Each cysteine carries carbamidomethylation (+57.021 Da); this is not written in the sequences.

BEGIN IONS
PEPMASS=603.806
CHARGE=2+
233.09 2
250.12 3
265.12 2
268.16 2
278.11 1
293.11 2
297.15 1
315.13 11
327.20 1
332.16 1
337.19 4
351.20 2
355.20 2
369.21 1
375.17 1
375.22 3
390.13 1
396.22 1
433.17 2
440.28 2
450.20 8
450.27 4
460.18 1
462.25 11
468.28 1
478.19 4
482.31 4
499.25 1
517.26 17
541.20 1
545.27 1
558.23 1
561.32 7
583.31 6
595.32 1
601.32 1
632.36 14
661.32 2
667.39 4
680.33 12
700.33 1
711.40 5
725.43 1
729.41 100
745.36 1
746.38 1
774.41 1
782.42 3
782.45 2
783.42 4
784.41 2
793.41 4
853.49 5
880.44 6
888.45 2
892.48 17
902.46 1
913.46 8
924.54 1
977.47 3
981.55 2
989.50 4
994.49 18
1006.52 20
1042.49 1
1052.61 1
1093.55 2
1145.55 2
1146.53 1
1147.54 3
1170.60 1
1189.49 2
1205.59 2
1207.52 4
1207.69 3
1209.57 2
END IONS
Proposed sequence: AENYPAVSIDK [very high]
Modifications: none; Calculated monoisotopic mass: 1205.5928 Da; Backbone bonds with an ion: 7 of 10; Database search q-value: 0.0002; From protein: Mucin-2 (Muc5b, E9Q5I3); Position in protein: 3667-3677; Neutral mass: 1205.597 Da; Order not fixed by the main ion series: A1-E2, I9-K11
What each peak is:
ion	m/z
int(NY-28)	250.12
int(NY)	278.11
b3	315.13
int(YPA)	332.16
int(PAVS)	355.20
int(NYP)	375.17
y3	375.22
a4	450.20
b4-18	460.18
y4	462.25
int(PAVSI)	468.28
b4	478.19
b5-17	558.23
y5	561.32
int(PAVSID)	583.31
y6	632.36
y7-18	711.40
y7	729.41
b7	745.36
y8	892.48
y9-17	989.50
y9	1006.52
b10-18	1042.49

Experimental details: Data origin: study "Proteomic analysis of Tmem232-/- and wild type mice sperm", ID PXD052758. Taxonomy: Mus musculus. Experimental condition: material: sperm from caudal epididymis; time: 8 weeks old; multiplexed genotypes: Tmem232 knockout and wild type. Proteolysis: trypsin. Which instrument? timsTOF Pro. Processing: isotope clusters collapsed and converted to charge 1; other peaks left as measured.